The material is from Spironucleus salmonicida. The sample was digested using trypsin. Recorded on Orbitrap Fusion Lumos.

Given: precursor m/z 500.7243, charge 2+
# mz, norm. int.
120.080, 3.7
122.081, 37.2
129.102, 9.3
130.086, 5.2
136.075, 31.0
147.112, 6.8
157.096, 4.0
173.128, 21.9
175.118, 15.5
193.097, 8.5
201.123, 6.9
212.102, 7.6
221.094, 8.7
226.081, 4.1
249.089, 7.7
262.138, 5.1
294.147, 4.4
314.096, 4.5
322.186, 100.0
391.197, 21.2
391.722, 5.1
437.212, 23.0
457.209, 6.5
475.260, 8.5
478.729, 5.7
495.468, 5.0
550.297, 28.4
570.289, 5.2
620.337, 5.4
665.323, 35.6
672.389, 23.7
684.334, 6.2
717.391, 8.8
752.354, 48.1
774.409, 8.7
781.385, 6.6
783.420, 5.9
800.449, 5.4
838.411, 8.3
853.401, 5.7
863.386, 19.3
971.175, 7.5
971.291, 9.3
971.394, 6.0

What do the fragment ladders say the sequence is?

Taking the precursor at m/z 500.7243 with its charge of 2+, we get a neutral mass of 999.434 Da.

Stepping through the y ions from the C-terminus, beginning from water plus a proton (19.018):
y1 175.118: +156.100 = R
y2 322.186: +147.068 = F
y3 437.212: +115.026 = D
y4 550.297: +113.085 = L/I
y5 665.323: +115.026 = D
y6 752.354: +87.031 = S
y7 853.401: +101.047 = T
End of the y ladder to MH+: 147.04 = M(+15.99)

M(+15.99)TSDIDFR matches; calculated mass 999.433 Da. The masses do not tell L from I, so that choice is not read from the ladders.

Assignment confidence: secure, 99%
Annotated peaks:
y1 +R: 175.118
y2 +F: 322.186
y3 +D: 437.212
y4 +I: 550.297
y5 +D: 665.323
y6 +S: 752.354
y7 +T: 853.401
b2 +M(+15.99)T: 249.089
a2: 221.094
Imm-F: 120.080
Probable second peptide in the scan: YGPNLYM(+15.99)K (2+, m/z 501.24): y1 147.112, y2 294.147, y3 457.209, y4 570.289, y5 684.334, y6 781.385, y7 838.411